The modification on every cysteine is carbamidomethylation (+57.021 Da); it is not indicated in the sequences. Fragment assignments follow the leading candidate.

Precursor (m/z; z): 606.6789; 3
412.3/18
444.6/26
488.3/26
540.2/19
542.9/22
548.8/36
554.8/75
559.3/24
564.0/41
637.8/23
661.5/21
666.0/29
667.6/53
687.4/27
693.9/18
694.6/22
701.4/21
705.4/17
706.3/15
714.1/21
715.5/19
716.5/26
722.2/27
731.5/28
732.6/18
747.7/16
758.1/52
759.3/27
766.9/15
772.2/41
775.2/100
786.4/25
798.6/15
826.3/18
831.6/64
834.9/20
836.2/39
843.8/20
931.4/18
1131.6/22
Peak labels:
mz,ion
488.3,y4
554.8,y15^3+
559.3,y5
666.0,b13^2+
667.6,y12^2+
687.4,y6 or b7
715.5,b14^2+
731.5,y13^2+
772.2,b15^2+
775.2,y14^2+
831.6,y15^2+
836.2,b16^2+
931.4,b9
1131.6,y10 or b11
Likeliest peptide: GVLSKTTEDSLKAVIKE
P(correct): 99%
Runners-up: none
Modified residues: none
Calculated monoisotopic mass: 1817.0146 Da
Precursor error: +0.2 ppm
Share of listed intensity explained: 49%
Bonds covered: 10 of 16
Protein match: ATP synthase subunit alpha, mitochondrial (atp1, P24487)
Position in protein: 515-531
Protein's organism: Schizosaccharomyces pombe
Measured neutral mass: 1817.015 Da
Residues whose order the peaks leave open: G1-V2, T6-D9, S10-K12

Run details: Sampled organism(s): Schizosaccharomyces pombe OY26. Experimental condition: strain: oy26; material: whole cell lysate; extract: in-gel digest with GluC. Protein digestion was performed with Glu-C. Spectra were acquired by CID fragmentation; the instrument was LTQ Orbitrap Elite. Fragments were measured at unit resolution, so match them within 0.5 m/z.